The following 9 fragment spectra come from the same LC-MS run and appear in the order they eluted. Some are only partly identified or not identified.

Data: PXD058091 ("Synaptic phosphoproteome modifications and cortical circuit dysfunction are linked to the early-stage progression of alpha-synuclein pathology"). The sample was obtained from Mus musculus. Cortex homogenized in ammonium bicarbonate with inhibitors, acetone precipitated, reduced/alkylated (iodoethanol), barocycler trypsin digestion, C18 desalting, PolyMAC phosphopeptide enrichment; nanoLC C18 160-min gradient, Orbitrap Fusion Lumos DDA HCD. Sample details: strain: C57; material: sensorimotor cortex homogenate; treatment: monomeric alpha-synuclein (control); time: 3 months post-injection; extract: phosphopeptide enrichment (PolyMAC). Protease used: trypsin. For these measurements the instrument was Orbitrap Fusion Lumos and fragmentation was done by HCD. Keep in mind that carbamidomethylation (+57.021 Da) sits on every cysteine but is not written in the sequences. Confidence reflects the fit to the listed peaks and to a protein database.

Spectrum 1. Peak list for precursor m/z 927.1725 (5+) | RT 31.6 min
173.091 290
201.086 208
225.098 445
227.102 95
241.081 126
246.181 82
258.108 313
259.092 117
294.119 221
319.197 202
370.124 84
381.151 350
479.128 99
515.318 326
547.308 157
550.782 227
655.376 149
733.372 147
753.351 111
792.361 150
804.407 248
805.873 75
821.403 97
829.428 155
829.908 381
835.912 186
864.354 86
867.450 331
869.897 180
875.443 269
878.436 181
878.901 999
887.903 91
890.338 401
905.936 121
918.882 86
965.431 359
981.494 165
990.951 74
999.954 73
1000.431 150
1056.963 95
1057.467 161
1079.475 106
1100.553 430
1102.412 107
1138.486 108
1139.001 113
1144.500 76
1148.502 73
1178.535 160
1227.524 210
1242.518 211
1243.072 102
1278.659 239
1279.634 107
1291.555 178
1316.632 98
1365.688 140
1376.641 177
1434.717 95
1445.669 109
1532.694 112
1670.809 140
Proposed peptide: S[Phospho]AAGSEKEEEPEEEEEEEEEYDEEEEEEDDDRPPKKPR - long shot / SAAGS[Phospho]EKEEEPEEEEEEEEEYDEEEEEEDDDRPPKKPR - long shot / SAAGSEKEEEPEEEEEEEEEY[Phospho]DEEEEEEDDDRPPKKPR - long shot
Measured neutral mass: 4630.826 Da
What each peak is under the best match:
m/z 1056.963: y17++
m/z 1138.486: y18++
m/z 990.951: y16-NH3++
m/z 1000.431: b10-H3PO4
m/z 1057.467: y17++ iso1

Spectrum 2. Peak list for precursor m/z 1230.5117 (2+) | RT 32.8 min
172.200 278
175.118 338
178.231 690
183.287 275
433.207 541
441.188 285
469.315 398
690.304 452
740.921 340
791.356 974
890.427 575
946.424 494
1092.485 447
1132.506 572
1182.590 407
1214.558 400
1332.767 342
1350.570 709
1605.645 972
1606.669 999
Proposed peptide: LNQSGASVGT[Phospho]DEESDVTQEEER - likely / LNQSGAS[Phospho]VGTDEESDVTQEEER - long shot
Measured neutral mass: 2459.009 Da
What each peak is under the best match:
m/z 175.118: y1
m/z 433.207: y3
m/z 690.304: y5
m/z 791.356: y6
m/z 890.427: y7
m/z 1092.485: y9
m/z 1350.570: y11
m/z 1605.645: y14-H3PO4

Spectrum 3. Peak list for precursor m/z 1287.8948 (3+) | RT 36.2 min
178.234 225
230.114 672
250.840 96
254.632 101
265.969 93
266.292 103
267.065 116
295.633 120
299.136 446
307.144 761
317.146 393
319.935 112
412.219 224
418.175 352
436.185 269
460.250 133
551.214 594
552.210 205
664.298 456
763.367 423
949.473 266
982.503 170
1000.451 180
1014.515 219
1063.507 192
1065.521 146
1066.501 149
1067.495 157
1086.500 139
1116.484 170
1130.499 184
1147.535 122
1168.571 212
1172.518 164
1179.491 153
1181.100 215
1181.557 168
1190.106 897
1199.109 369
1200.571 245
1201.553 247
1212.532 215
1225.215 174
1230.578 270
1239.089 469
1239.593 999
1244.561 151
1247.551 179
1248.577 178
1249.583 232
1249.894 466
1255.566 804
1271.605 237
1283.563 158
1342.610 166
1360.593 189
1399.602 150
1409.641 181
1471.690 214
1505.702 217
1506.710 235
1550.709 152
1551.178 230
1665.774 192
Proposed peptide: TQSIYDDKNHRESNS[Phospho]NQCVYAAHNSVVIDECK - toss-up / TQSIYDDKNHRES[Phospho]NSNQCVYAAHNSVVIDECK - toss-up
Measured neutral mass: 3860.663 Da
What each peak is under the best match:
m/z 307.144: y2
m/z 436.185: y3
m/z 551.214: y4
m/z 664.298: y5
m/z 763.367: y6
m/z 949.473: y8
m/z 1063.507: y9
m/z 1200.571: y10
m/z 1271.605: y11
m/z 1505.702: y13
m/z 230.114: b2
m/z 317.146: b3
m/z 418.175: y3-H2O
m/z 1179.491: y20-NH3++
m/z 299.136: b3-H2O
m/z 412.219: b4-H2O
m/z 1000.451: b17-H3PO4++
m/z 1550.709: b27-H3PO4++
m/z 1506.710: y13 iso1

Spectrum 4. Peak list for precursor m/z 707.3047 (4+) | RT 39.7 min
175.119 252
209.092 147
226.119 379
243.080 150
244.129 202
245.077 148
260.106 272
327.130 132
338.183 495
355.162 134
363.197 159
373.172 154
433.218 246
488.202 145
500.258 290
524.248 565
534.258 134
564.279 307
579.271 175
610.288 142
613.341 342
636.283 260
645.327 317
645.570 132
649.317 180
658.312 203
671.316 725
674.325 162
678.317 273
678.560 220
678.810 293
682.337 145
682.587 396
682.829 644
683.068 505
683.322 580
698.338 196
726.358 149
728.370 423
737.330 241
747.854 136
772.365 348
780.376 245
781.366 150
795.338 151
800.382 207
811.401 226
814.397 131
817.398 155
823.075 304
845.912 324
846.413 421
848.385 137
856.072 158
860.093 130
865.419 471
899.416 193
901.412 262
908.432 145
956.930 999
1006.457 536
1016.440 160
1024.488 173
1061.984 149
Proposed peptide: DKEDTQVDS[Phospho]EARPMKDETFGEYR - near certain
Elemental formula: C114H177N32O48PS | Measured neutral mass: 2825.190 Da
What each peak is:
m/z 175.119: y1
m/z 338.183: y2
m/z 524.248: y4
m/z 671.316: y5
m/z 772.365: y6
m/z 901.412: y7
m/z 1016.440: y8
m/z 800.382: y13++
m/z 244.129: b2
m/z 373.172: b3
m/z 488.202: b4
m/z 899.416: y15-H3PO4++
m/z 956.930: y16-H3PO4++
m/z 1006.457: y17-H3PO4++
m/z 226.119: b2-H2O
m/z 355.162: b3-H2O
m/z 678.810: b12-H3PO4++

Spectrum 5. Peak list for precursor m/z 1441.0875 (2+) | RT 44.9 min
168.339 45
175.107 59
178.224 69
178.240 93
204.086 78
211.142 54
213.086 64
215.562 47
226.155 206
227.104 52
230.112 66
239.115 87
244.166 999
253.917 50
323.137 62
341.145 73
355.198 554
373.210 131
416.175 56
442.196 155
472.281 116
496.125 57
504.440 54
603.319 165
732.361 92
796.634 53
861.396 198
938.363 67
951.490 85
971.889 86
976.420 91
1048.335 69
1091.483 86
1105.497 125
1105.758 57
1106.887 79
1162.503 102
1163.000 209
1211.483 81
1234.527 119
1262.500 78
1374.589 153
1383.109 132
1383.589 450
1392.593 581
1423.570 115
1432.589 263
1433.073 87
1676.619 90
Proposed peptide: ETQTPLATHQS[Phospho]EEDEEDEEMVEPK - toss-up / ETQTPLAT[Phospho]HQSEEDEEDEEMVEPK - long shot
Measured neutral mass: 2880.160 Da
What each peak is under the best match:
m/z 244.166: y2
m/z 373.210: y3
m/z 472.281: y4
m/z 603.319: y5
m/z 732.361: y6
m/z 861.396: y7
m/z 976.420: y8
m/z 1234.527: y10
m/z 1211.483: y20++
m/z 226.155: y2-H2O
m/z 355.198: y3-H2O
m/z 1676.619: y14-H3PO4
m/z 1162.503: y20-H3PO4++
m/z 213.086: b2-H2O
m/z 341.145: b3-H2O
m/z 442.196: b4-H2O
m/z 1432.589: parent-NH3++
m/z 227.104: EP internal
m/z 230.112: TQ internal
m/z 239.115: TH internal
m/z 1163.000: y20-H3PO4++ iso1

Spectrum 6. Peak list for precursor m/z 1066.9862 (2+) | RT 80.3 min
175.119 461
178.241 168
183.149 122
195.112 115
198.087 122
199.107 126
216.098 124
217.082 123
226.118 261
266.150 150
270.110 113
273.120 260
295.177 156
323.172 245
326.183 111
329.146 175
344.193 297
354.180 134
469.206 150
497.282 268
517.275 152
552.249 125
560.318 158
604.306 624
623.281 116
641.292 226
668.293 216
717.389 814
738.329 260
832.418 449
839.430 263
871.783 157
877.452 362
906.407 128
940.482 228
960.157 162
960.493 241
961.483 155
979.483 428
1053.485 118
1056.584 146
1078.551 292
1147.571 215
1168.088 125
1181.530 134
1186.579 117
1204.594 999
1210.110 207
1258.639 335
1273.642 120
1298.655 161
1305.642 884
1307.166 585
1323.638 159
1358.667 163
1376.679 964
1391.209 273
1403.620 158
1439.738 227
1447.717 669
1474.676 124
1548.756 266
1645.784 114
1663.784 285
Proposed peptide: GTGGVDTAATGS[Phospho]VFDISNLDR - near certain
Elemental formula: C85H138N25O37P | Measured neutral mass: 2131.958 Da
What each peak is:
m/z 175.119: y1
m/z 517.275: y4
m/z 604.306: y5
m/z 717.389: y6
m/z 832.418: y7
m/z 979.483: y8
m/z 1078.551: y9
m/z 623.281: y10++
m/z 1403.620: y12
m/z 216.098: b3
m/z 273.120: b4
m/z 961.483: y8-H2O
m/z 1147.571: y10-H3PO4
m/z 1204.594: y11-H3PO4
m/z 1305.642: y12-H3PO4
m/z 1376.679: y13-H3PO4
m/z 1447.717: y14-H3PO4
m/z 1548.756: y15-H3PO4
m/z 1663.784: y16-H3PO4
m/z 198.087: b3-H2O
m/z 354.180: b5-H2O
m/z 469.206: b6-H2O
m/z 641.292: b8-H2O
m/z 217.082: DT internal
m/z 329.146: GGVD internal

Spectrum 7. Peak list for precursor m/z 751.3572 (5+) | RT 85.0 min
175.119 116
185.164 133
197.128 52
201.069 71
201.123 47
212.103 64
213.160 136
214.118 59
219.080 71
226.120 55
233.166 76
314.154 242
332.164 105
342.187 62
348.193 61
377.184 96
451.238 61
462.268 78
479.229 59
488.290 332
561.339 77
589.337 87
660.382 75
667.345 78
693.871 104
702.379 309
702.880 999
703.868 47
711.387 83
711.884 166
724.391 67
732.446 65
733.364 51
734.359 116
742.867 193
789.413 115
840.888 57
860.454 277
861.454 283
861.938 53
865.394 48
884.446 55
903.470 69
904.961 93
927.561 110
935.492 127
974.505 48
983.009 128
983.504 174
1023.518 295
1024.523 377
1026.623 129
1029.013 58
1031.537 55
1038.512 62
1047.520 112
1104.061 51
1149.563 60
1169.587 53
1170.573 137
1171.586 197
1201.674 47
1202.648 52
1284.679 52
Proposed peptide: INNMHLDIENEVNNEMANRMSLFYAEATPMLK - toss-up
Measured neutral mass: 3751.750 Da
What each peak is:
m/z 488.290: y4
m/z 589.337: y5
m/z 789.413: y7
m/z 860.454: y8
m/z 1023.518: y9
m/z 742.867: y13-NH3++
m/z 861.454: y8 iso1
m/z 1024.523: y9 iso1

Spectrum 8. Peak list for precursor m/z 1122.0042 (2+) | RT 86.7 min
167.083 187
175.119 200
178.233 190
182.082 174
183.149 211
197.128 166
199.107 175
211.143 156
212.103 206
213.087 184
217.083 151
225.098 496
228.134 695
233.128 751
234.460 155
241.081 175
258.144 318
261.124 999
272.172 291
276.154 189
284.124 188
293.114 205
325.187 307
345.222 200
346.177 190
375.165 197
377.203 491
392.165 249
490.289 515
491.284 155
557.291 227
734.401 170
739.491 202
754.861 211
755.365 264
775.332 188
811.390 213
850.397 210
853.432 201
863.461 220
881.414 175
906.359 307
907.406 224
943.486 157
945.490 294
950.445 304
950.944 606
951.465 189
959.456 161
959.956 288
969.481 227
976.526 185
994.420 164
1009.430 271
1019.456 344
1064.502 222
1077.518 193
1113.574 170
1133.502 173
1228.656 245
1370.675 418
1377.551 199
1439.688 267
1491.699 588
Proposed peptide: INPYMSS[Phospho]PCHIEMILTEK - very likely / INPYMS[Phospho]SPCHIEMILTEK - long shot
Elemental formula: C94H152N23O32PS3 | Measured neutral mass: 2241.994 Da
What each peak is under the best match:
m/z 276.154: y2
m/z 377.203: y3
m/z 490.289: y4
m/z 734.401: y6
m/z 863.461: y7
m/z 976.526: y8
m/z 557.291: y9++
m/z 1370.675: y11
m/z 228.134: b2
m/z 325.187: b3
m/z 258.144: y2-H2O
m/z 1439.688: y12-H3PO4
m/z 959.456: y16-H3PO4++
m/z 775.332: b7-H3PO4
m/z 375.165: NPY internal
m/z 392.165: PYM internal
m/z 959.956: y16-H3PO4++ iso1

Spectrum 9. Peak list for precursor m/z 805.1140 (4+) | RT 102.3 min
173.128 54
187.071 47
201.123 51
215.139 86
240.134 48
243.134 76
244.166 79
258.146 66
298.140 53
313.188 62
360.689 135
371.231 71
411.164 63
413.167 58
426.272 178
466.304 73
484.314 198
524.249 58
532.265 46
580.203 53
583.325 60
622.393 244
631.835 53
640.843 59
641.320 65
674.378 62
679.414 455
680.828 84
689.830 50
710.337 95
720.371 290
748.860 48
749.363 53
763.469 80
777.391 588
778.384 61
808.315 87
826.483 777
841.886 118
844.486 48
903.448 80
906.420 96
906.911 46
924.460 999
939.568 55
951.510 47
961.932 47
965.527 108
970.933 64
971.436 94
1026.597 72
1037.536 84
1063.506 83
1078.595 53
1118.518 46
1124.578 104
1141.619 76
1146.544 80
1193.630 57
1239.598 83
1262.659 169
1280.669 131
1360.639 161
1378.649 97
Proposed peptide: AFVHWYVGEGMEEGEFSEAREDMAALEK - very likely
Elemental formula: C142H205N35O47S2 | Measured neutral mass: 3216.427 Da
What each peak is:
m/z 777.391: y7
m/z 906.420: y8
m/z 748.860: y13++
m/z 841.886: y15++
m/z 970.933: y17++
m/z 641.320: b5
m/z 903.448: b7
m/z 1146.544: b10
m/z 258.146: y2-H2O
m/z 371.231: y3-H2O
m/z 961.932: y17-H2O++
m/z 749.363: y13++ iso1
m/z 971.436: y17++ iso1